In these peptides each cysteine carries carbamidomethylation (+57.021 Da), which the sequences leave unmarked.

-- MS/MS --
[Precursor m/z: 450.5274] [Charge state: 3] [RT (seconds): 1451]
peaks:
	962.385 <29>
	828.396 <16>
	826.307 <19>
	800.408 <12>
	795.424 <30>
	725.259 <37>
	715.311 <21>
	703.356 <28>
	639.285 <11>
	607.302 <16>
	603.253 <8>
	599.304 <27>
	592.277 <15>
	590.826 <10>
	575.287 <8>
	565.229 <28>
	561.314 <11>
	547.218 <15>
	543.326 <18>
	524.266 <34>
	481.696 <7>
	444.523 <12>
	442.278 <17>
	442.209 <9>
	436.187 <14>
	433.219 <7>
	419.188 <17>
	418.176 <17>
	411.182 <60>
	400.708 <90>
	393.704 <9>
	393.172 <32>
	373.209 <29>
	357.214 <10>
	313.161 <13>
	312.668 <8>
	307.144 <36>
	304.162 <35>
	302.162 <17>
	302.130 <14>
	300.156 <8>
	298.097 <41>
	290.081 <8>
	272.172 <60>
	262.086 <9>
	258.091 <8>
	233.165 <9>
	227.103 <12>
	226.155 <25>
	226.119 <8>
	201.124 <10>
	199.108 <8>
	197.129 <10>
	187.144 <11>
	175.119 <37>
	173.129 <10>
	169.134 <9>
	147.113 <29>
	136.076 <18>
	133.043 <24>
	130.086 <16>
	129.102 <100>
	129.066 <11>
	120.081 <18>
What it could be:
#1 HCLLTCEECK: 0.99
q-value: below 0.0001 | Protein match: OCIA domain containing 2 (Ociad2, G3IEB3) | Order not shown by the fragments: H1-C2
Assignments: 129.10 y1-H2O, 130.09 y1-NH3, 133.04 immonium C(cam), 147.11 y1, 298.10 b2, 307.14 y2, 313.16 b5++, 393.17 b6++, 411.18 b3, 418.18 y3-H2O, 436.19 y3, 444.52 p-H2O+++, 524.27 b4, 547.22 y4-H2O, 565.23 y4, 607.30 b5-H2O, 725.26 y5, 826.31 y6

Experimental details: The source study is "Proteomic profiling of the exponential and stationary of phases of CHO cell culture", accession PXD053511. Origin (species): Cricetulus griseus. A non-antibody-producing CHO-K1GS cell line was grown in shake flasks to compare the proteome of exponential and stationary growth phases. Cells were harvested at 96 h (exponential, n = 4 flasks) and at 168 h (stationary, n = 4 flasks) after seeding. Recorded for this sample: strain: CHO-K1GS (non-antibody producing); material: cell pellet; medium: CD FortiCHO with 4 mM L-glutamine; treatment: cycloheximide before harvest; dose: 100 µg/ml for 5 min; time: 96 h (exponential phase). Digest: trypsin. Measured on Orbitrap Eclipse (HCD).